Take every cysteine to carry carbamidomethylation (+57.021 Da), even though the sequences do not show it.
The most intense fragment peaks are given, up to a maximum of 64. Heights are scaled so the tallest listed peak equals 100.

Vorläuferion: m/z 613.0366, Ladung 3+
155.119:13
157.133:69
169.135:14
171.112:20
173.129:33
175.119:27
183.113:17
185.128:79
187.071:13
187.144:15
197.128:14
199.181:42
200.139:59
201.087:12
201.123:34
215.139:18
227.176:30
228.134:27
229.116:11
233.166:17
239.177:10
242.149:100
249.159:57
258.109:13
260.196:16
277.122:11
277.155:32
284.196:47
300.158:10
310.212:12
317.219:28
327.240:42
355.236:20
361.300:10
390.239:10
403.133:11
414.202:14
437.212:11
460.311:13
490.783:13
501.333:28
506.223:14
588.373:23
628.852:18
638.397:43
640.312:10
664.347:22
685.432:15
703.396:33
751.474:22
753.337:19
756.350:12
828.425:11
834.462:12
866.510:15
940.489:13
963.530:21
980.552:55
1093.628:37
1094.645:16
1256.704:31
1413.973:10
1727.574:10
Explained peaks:
* 157.133 = a2
* 185.128 = b2
* 242.149 = b3
* 260.196 = y2
* 284.196 = GLL internal
* 317.219 = y3
* 327.240 = a4
* 355.236 = b4
* 390.239 = LLY internal
* 437.212 = DIHA internal
* 490.783 = y9++
* 501.333 = y5
* 506.223 = YIND internal
* 628.852 = y11++
* 638.397 = y6
* 751.474 = y7
* 866.510 = y8
* 963.530 = y9-NH3
* 980.552 = y9
* 1093.628 = y10
* 1256.704 = y11
Likeliest peptide: LAGLLLYINDIHAIGLK (high)
Chemical formula: C87H145N21O22
Monoisotopic mass: 1836.0873 Da
Mass error: +0.4 ppm
Backbone bonds with an ion: 12 of 16
From protein: ABC-type transporter, periplasmic component possible urea/short-chain amide ABC transporter up with Au (Rmet_1640, Q1LMV3)
Location: 261-277
Residues the ladder does not order: L1-A2, A13-I14, L16-K17

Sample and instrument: Biological source: Cupriavidus metallidurans CH34. Cupriavidus metallidurans CH34 and its plasmid-free derivative AE104 were challenged with a toxic metal mix or starved of metals with EDTA and compared with untreated controls. Label-free bottom-up proteomics measured the proteome changes after 3 hours (1.5 cell duplications), in soluble and membrane fractions. The protein sample was treated with trypsin for digestion. Precursors were fragmented using HCD; instrument: Orbitrap Exploris 480.